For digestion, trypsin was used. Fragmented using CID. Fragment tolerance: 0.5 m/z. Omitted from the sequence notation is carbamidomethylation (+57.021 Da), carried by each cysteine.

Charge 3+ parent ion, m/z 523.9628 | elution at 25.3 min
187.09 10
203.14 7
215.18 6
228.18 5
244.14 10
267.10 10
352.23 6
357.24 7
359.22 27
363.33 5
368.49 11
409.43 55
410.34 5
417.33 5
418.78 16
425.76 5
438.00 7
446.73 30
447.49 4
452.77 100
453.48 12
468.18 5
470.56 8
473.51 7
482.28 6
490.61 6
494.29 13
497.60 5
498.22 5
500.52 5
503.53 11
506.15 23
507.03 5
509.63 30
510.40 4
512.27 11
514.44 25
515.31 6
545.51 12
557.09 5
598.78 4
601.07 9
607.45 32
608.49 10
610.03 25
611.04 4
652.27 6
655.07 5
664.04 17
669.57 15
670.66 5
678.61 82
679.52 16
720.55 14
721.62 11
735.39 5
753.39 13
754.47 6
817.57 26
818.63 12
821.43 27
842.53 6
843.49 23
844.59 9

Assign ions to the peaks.
a2+ (187.09), b2+ (215.18), y2+ (244.14), b3+ (352.23), y3+ (357.24), y7++ (409.43), b8++ (425.76), y12+++ (452.77), b9++ (482.28), y4+ (494.29), y10++ (545.51), y11-H2O++ (601.07), y5+ (607.45), y5+ iso1 (608.49), y11++ (610.03), b6+ (652.27), b12++ (664.04), y12-H2O++ (669.57), y12++ (678.61), y6+ (720.55), b7+ (753.39), b7+ iso1 (754.47), y7+ (817.57), y7+ iso1 (818.63)

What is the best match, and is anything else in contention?
* TLHEGNTPLIHLPK: 0.99

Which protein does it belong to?
Threonine synthase (thrC, P04990), residues 23 to 36.

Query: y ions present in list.
y2, y3, y4, y5, y6, y7, y10, y11 and y12.

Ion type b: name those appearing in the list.
b2, b3, b6, b7, b8, b9 and b12.

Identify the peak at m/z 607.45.
Assignment for m/z 607.45: y5+, i.e. the last 5 residues (IHLPK), charge 1+.